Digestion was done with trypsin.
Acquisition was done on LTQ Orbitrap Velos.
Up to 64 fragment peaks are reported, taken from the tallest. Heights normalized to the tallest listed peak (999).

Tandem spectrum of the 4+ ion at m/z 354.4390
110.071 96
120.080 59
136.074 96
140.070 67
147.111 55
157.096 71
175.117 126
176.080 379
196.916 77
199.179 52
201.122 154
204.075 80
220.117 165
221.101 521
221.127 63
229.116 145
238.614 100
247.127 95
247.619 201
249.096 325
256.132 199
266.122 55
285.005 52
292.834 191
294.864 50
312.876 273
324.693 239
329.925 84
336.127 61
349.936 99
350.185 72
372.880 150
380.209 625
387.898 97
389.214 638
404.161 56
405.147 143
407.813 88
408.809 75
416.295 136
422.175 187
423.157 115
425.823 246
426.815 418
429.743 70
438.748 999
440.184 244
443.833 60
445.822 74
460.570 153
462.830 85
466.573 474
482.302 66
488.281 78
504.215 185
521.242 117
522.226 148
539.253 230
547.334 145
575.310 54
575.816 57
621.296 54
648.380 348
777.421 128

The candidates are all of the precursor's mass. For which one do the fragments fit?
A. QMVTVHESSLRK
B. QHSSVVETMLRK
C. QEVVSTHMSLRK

B, which is QHSSVVETMLRK. Matched b and y ions stand at 2 for A, 14 for B and 2 for C.

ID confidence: confident
Annotation: 110.071 -> imm(H) | 147.111 -> y1 | 201.122 -> internal VE-CO | 229.116 -> internal VE | 249.096 -> b2-NH3 | 266.122 -> b2 | 292.834 -> y7+++ | 324.693 -> y5++ | 336.127 -> b3-NH3 | 349.936 -> prec-H2O++++ | 350.185 -> prec-NH3++++ | 380.209 -> y6-H2O++ | 389.214 -> y6++ | 416.295 -> y3 | 422.175 -> b4-H2O | 423.157 -> b4-NH3 | 429.743 -> y7-H2O++ | 438.748 -> y7++ | 440.184 -> b4 | 488.281 -> y8++ | 521.242 -> b5-H2O | 522.226 -> b5-NH3 | 539.253 -> b5 | 547.334 -> y4 | 575.310 -> y10++ | 575.816 -> y10++ M+1 | 621.296 -> b6-NH3 | 648.380 -> y5 | 777.421 -> y6